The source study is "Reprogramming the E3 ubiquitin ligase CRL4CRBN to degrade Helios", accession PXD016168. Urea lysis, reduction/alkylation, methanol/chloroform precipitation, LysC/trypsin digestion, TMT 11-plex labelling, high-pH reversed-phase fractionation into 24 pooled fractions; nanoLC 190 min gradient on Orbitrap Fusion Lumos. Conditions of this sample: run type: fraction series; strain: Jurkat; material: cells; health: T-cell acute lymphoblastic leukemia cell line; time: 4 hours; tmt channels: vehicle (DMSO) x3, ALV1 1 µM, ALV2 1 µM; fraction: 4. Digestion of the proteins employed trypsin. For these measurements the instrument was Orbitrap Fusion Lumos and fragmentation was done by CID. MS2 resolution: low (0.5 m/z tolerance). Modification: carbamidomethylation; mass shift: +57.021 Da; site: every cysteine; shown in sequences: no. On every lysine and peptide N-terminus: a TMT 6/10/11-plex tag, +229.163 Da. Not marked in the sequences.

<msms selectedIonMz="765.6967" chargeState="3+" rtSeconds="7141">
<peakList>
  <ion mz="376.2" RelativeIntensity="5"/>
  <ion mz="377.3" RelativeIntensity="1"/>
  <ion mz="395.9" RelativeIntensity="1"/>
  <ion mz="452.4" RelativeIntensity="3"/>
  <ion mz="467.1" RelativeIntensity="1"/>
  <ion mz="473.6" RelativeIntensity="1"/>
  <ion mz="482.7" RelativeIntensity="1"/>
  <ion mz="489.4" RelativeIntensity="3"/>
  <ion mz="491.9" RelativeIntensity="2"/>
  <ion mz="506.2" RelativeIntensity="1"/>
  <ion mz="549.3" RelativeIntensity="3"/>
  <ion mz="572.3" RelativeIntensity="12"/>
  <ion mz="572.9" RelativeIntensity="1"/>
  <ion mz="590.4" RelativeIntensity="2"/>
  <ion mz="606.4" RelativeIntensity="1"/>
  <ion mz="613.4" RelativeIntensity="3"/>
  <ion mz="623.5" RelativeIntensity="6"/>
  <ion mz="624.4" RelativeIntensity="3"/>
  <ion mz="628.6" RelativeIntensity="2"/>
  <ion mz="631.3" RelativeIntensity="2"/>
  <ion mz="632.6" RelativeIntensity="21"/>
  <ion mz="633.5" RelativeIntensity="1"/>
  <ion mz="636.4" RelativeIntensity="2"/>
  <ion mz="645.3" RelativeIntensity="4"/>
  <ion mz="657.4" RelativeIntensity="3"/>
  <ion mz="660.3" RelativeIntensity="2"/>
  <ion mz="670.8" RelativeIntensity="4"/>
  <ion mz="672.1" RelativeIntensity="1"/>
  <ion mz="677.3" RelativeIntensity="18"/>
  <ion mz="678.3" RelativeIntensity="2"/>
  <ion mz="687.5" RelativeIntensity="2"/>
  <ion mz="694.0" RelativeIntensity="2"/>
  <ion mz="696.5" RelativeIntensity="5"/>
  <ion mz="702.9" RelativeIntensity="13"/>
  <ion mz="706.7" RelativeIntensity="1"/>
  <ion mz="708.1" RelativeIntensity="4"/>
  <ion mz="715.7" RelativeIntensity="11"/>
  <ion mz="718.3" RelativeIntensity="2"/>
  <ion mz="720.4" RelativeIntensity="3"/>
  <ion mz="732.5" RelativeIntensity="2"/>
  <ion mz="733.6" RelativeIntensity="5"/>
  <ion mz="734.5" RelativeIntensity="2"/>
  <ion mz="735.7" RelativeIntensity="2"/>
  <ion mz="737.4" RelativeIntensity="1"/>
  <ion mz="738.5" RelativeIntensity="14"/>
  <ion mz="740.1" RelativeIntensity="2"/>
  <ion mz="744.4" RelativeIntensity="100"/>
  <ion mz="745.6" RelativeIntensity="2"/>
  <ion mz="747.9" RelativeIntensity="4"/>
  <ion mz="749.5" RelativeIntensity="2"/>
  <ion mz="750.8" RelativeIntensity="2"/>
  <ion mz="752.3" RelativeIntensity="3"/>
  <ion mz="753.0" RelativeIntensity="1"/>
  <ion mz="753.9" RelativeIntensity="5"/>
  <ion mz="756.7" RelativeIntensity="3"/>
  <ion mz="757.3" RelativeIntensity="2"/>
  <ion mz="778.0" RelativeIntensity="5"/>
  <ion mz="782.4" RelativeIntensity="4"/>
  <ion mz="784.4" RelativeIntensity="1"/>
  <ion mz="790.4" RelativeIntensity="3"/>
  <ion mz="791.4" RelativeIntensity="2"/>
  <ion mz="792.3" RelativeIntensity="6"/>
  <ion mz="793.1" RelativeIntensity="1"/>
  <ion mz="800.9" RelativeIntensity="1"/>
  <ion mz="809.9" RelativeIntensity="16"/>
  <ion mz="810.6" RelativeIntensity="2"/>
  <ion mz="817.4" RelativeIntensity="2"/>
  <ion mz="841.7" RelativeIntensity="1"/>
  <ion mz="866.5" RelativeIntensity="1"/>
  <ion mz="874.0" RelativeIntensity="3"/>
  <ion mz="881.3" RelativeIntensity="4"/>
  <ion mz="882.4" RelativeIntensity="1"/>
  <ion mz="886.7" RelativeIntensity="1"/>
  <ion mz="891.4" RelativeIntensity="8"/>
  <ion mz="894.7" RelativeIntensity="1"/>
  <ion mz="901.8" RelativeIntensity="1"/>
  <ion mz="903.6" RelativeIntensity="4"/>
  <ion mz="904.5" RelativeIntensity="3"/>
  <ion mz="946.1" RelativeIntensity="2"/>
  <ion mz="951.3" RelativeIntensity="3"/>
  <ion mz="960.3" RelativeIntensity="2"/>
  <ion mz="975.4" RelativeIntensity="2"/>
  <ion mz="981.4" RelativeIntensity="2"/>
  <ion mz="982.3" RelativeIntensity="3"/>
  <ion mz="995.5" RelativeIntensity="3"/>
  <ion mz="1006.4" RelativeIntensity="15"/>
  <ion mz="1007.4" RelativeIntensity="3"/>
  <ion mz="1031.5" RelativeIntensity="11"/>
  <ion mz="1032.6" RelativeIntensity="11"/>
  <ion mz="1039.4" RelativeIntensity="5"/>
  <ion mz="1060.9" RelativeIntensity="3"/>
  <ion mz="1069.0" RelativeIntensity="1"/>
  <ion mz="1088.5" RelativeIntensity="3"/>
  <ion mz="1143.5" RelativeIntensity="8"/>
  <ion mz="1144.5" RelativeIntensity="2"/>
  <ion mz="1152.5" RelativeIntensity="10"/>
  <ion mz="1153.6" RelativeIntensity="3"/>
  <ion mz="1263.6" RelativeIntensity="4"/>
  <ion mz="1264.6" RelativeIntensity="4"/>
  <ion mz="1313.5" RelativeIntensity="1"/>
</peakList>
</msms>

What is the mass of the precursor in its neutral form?
The m/z less the proton mass (1.00728), all multiplied by 3, is 2294.068 Da.

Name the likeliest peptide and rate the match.
EM(+15.99)FEVTGLHDVDQGWMR [99%]

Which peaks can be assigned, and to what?
549.3 y(4) | 677.3 y(5) | 792.3 y(6) | 891.4 y(7) | 1006.4 y(8) | 1143.5 y(9) | 572.3 y(9)++ | 657.4 y(11)++ | 782.4 b(4) | 881.3 b(5) | 1039.4 b(7) | 1152.5 b(8) | 645.3 b(9)++ | 702.9 b(10)++ | 809.9 b(12)++ | 874.0 b(13)++ | 995.5 b(15)++ | 678.3 y(5) isotope | 793.1 y(6) isotope | 882.4 b(5) isotope | 1007.4 y(8) isotope | 1144.5 y(9) isotope | 1153.6 b(8) isotope